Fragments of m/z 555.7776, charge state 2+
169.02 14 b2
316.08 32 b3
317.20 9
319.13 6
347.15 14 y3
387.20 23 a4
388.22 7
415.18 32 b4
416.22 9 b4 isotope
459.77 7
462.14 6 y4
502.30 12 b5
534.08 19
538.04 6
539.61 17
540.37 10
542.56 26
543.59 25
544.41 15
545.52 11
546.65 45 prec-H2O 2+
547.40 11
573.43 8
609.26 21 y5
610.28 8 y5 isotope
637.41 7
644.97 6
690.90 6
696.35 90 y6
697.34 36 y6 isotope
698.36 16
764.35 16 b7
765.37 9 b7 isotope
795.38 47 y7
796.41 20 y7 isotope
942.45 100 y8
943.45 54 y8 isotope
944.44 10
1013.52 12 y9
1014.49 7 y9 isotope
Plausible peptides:
  PAFVSFDAEK - 99%
PTMs: none | Chemical formula: C52H75N11O16 | Theoretical neutral mass: 1109.5393 Da | Cleavages seen: 7 of 9 | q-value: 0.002 | Order not fixed by the main ion series: A8-K10

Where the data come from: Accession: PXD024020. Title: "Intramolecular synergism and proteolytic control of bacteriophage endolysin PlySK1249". The study covers Streptococcus agalactiae FSL S3-026 and Streptococcus dysgalactiae subsp. equisimilis SK1249. Proteins were subjected to digestion with trypsin. MS2 resolution: low (0.5 m/z tolerance).